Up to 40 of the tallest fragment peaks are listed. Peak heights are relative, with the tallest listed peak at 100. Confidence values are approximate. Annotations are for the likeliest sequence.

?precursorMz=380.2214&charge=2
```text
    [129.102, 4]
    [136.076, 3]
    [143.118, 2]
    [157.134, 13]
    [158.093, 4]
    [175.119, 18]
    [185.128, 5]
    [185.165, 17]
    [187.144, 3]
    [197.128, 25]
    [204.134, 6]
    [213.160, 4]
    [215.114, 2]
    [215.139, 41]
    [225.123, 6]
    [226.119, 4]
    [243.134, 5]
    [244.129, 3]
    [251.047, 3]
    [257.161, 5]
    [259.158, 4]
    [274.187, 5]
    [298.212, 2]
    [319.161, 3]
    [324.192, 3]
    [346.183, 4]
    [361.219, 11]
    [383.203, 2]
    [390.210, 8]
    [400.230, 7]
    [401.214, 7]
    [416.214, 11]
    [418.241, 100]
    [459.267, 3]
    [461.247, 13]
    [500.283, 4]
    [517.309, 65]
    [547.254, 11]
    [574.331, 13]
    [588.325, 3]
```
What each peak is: [(175.12, "y1 +R"), (274.19, "y2 +V"), (361.22, "y3 +S"), (418.24, "y4 +G"), (517.31, "y5 +V"), (259.16, "y5(2+)"), (243.13, "b2 +EL"), (158.09, "y1-NH3"), (257.16, "y2-NH3"), (400.23, "y4-H2O"), (401.21, "y4-NH3"), (500.28, "y5-NH3"), (225.12, "b2-H2O"), (324.19, "b3-H2O"), (215.14, "a2"), (185.17, "internal LV-CO"), (213.16, "internal LV"), (226.12, "internal VGS-H2O"), (244.13, "internal VGS")]
Candidates:
#1 ELVGSVR, 98%
Molecular formula: C32H58N10O11
Calculated monoisotopic mass: 758.4287 Da
Precursor error: -0.5 ppm
Backbone bonds with an ion: 5 of 6
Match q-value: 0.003
Observed mass: 758.428 Da

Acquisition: The sample was prepared from Chlamydomonas reinhardtii. The digest was prepared with trypsin. The instrument used was Orbitrap Fusion.